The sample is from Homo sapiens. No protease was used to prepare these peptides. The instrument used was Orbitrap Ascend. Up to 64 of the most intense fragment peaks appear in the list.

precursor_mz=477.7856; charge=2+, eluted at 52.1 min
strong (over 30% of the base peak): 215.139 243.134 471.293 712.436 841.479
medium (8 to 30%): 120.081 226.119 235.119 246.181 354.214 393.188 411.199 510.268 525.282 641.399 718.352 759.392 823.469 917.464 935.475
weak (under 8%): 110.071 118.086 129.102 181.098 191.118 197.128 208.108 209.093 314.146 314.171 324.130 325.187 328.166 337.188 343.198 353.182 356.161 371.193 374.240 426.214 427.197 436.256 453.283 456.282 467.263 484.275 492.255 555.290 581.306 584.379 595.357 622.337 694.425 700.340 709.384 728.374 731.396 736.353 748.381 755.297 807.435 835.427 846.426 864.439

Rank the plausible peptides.
IEAGLPQKV
Reliability: 0.99

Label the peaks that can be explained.
118.086 -> y1 | 215.139 -> a2 | 226.119 -> int. PQ | 243.134 -> b2 | 246.181 -> y2 | 314.171 -> b3 | 343.198 -> a4 | 353.182 -> b4-H2O | 354.214 -> int. PQK | 371.193 -> b4 | 374.240 -> y3 | 453.283 -> y4-H2O | 456.282 -> a5 | 471.293 -> y4 | 484.275 -> b5 | 584.379 -> y5 | 641.399 -> y6 | 709.384 -> b7 | 712.436 -> y7 | 823.469 -> y8-H2O | 841.479 -> y8

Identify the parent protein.
Heterogeneous nuclear ribonucleoprotein R (HNRNPR, O43390), residues 34 to 42.